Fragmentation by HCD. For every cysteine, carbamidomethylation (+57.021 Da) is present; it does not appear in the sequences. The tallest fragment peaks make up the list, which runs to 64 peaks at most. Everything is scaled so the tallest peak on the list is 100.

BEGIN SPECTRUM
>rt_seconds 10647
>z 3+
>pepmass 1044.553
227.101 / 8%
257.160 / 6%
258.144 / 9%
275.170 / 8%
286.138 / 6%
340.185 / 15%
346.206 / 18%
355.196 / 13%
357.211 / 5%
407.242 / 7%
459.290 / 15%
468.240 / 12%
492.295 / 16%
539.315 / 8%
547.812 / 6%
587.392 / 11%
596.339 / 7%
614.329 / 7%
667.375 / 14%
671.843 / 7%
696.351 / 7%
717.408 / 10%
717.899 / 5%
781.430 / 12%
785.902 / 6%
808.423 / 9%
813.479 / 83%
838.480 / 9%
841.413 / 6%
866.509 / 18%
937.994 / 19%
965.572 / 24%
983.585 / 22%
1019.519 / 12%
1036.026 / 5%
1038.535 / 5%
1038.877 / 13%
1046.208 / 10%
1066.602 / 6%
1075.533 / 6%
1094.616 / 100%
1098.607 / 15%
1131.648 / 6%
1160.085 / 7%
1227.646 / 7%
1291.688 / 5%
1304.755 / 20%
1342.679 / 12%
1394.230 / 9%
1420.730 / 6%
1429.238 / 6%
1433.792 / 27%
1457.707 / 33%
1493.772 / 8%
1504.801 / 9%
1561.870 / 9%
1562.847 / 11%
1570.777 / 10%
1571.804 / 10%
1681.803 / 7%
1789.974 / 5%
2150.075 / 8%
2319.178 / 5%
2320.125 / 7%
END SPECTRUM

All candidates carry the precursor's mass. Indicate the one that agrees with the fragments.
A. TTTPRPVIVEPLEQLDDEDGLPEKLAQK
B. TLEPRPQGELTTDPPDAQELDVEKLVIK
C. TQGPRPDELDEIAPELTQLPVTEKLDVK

Final answer: A, TTTPRPVIVEPLEQLDDEDGLPEKLAQK.

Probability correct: 0.99
Peak labels:
internal EP 227.101
y2-H2O 257.160
y2-NH3 258.144
y2 275.170
b3-H2O 286.138
internal EPL 340.185
y3 346.206
internal PEK 355.196
y7^2 407.242
y4 459.290
internal PLEQ 468.240
y9^2 492.295
internal PEKLA 539.315
b10^2 547.812
y5 587.392
b11^2 596.339
y11^2 614.329
internal PEKLAQ 667.375
y12^2 671.843
internal PLEQLD 696.351
b13^2 717.408
b14^2 781.430
y14^2 785.902
y7 813.479
y15-NH3^2 841.413
b8 866.509
b9 965.572
y9 983.585
y18^2 1019.519
p-H2O^3 1038.535
p-NH3^3 1038.877
y19-NH3^2 1075.533
b10 1094.616
y10 1098.607
b21^2 1160.085
y11 1227.646
b12 1304.755
y12 1342.679
b26-NH3^2 1420.730
b26^2 1429.238
b13 1433.792
y13 1457.707
y14 1570.777
y15-NH3 1681.803
b16 1789.974
b21 2319.178